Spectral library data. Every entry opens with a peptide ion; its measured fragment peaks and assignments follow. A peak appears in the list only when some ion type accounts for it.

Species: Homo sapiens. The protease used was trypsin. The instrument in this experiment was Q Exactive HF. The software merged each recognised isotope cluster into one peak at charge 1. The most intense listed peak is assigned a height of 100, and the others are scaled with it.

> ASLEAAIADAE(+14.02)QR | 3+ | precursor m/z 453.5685
175.118 ... 48 (y(1))
303.179 ... 28 (y(2))
446.237 ... 27 (y(3))
472.243 ... 26 (b(5))
517.269 ... 71 (y(4))
632.293 ... 100 (y(5))
703.335 ... 47 (y(6))
How sure: 0.90

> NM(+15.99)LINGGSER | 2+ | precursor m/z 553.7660
175.119 ... 82 (y(1))
262.084 ... 100 (b(2))
375.171 ... 22 (b(3))
505.236 ... 30 (y(5))
619.276 ... 67 (y(6))
732.360 ... 87 (y(7))
845.449 ... 98 (y(8))
How sure: 0.99

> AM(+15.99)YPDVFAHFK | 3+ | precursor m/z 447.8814
147.113 ... 100 (y(1))
219.079 ... 61 (b(2))
294.181 ... 91 (y(2))
431.242 ... 73 (y(3))
480.749 ... 45 (y(8)^2+)
502.275 ... 73 (y(4))
649.349 ... 70 (y(5))
How sure: 0.99